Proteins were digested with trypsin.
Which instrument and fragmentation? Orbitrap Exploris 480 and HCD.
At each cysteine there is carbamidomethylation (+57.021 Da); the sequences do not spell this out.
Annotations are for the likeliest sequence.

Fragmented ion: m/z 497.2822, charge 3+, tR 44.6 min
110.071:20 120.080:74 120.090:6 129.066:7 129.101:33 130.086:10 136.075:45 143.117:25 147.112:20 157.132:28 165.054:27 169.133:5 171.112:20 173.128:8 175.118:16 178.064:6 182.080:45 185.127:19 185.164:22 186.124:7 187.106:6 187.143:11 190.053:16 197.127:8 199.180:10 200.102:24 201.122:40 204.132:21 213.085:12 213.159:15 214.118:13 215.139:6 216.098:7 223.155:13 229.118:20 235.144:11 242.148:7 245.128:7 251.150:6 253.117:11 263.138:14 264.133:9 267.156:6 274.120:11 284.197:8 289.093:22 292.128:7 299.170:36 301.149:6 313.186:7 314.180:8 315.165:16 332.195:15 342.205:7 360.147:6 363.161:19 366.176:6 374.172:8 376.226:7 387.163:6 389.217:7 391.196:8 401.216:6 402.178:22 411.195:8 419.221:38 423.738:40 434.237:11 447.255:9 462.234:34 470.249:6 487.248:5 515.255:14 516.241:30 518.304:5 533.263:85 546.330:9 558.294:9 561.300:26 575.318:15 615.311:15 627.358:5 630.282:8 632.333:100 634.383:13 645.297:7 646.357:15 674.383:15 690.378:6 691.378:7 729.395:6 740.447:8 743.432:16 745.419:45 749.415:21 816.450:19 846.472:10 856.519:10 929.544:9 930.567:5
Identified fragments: 632.333 y6; 533.263 y5; 745.419 b7; 136.075 imm. Y; 419.221 y4; 299.170 b3; 462.234 b4; 129.101 y1-H2O; 516.241 y5-NH3; 561.300 b5; 143.117 a2; 204.132 y2; 147.112 y1; 171.112 b2; 816.450 y8; 363.161 internal AQY; 315.165 y3-NH3; 332.195 y3; 615.311 y6-NH3; 674.383 b6; 515.255 y5-H2O; 434.237 a4; 130.086 y1-NH3; 929.544 y9; 447.255 internal YVLA; 314.180 y3-H2O; 284.197 internal VLA; 391.196 internal QYV; 186.124 y2-H2O; 187.106 y2-NH3; 301.149 internal VNS; 387.163 internal NSQG; 401.216 y4-H2O
Peptide: VAQYVLAIVNSQGK [99%]
Elemental formula: C67H112N18O20
Precursor error: -3.5 ppm
Bonds covered: 12 of 13
Observed mass: 1488.825 Da
Residues the ladder does not order: V1-A2